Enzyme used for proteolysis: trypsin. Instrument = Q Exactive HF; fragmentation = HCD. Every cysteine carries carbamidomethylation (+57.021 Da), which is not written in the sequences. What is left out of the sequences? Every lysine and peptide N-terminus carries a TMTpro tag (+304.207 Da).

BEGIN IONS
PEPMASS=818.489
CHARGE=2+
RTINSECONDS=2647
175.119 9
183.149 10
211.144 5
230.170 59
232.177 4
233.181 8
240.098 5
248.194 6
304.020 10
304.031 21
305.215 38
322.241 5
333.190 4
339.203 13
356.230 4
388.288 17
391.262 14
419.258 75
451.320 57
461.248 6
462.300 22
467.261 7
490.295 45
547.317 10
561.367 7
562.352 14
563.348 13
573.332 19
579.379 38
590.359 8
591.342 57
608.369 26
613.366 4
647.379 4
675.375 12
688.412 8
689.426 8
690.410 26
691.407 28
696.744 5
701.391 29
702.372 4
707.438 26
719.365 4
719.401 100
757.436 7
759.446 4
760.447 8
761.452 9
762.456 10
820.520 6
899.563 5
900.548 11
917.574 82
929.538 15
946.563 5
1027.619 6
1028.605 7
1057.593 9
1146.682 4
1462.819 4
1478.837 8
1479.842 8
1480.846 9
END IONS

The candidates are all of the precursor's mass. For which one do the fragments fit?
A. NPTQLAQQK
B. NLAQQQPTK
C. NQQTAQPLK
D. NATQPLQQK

NATQPLQQK, candidate D.

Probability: 0.99
Ion assignments:
internal-PL-CO	183.149
internal-PL	211.144
intact tag	305.215
internal-QPL	339.203
a1	391.262
b1	419.258
y1	451.320
a2	462.300
internal-QPLQ	467.261
b2	490.295
y2-H2O	561.367
y2-NH3	562.352
a3	563.348
b3-H2O	573.332
y2	579.379
b3	591.342
y3-H2O	689.426
y3-NH3	690.410
a4	691.407
b4-H2O	701.391
b4-NH3	702.372
y3	707.438
b4	719.401
y4	820.520
y5-NH3	900.548
y5	917.574
b6	929.538
y6-NH3	1028.605
b7	1057.593
y7	1146.682